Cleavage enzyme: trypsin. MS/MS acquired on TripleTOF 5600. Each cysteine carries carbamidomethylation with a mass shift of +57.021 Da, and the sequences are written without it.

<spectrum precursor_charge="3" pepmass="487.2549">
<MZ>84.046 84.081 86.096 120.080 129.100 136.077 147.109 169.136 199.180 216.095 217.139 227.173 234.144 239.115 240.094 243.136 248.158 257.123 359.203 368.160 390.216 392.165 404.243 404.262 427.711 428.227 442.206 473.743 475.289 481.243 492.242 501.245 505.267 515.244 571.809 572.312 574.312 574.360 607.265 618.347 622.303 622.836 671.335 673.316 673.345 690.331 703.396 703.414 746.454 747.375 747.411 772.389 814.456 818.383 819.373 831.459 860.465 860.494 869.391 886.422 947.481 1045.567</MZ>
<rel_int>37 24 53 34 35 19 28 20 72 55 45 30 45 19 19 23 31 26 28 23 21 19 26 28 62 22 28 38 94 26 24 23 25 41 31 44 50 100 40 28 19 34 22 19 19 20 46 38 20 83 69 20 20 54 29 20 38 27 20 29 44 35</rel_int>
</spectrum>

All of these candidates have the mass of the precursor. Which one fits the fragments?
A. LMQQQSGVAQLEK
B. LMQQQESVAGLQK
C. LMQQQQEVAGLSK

The answer is LMQQQQEVAGLSK, option C. Looking at matched b and y ions, we get 2 for A, 2 for B and 8 for C.

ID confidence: 99%
Ions assigned:
- 84.05: immonium E-H2O
- 84.08: immonium K-NH3
- 86.10: immonium L/I
- 217.14: a2
- 234.14: y2
- 404.24: y4
- 475.29: y5
- 501.25: b4
- 574.36: y6
- 703.40: y7
- 831.46: y8
- 869.39: b7-NH3
- 886.42: b7